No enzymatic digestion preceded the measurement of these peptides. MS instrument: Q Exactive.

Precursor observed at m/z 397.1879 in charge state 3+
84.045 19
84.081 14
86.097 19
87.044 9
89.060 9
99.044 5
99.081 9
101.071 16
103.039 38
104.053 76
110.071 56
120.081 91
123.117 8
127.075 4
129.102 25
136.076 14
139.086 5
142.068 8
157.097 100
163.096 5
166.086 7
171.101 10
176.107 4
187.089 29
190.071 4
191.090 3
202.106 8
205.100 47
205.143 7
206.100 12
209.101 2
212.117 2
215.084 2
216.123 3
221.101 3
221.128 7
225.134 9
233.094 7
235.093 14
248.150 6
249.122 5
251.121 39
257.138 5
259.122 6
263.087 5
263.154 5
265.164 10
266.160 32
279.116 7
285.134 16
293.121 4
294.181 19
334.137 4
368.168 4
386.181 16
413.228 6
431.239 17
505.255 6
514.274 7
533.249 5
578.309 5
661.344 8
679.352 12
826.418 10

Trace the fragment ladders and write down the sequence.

The precursor at m/z 397.1879, charge 3+, has a neutral mass of 1188.542 Da.

y-ion ladder, read starting at the C-terminus, from H2O plus a proton (19.018):
y1 166.086: +147.068 = F
y2 294.181: +128.095 = K
y3 431.239: +137.058 = H
y4 578.309: +147.070 = F
y5 679.352: +101.043 = T
y6 826.418: +147.066 = F
The whole peptide (MH+) lies 363.13 above the last y ion, matching a gap (residues unknown)

These steps get as far as {363.13}FTFHKF, leaving the gaps open.

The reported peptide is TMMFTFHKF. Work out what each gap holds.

363.13 = TMM (calculated 363.129)
The whole peptide comes to 1188.546 Da, against 1188.542 measured.

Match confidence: 0.99
Peak annotations:
84.08	immonium K-NH3
104.05	immonium M
110.07	immonium H
120.08	immonium F
166.09	y1
205.10	a2
215.08	b2-H2O
216.12	y3++
233.09	b2
294.18	y2
368.17	internal TFH-H2O
386.18	internal TFH
413.23	y3-H2O
431.24	y3
514.27	internal TFHK
533.25	internal FTFH
578.31	y4
661.34	y5-H2O
679.35	y5
826.42	y6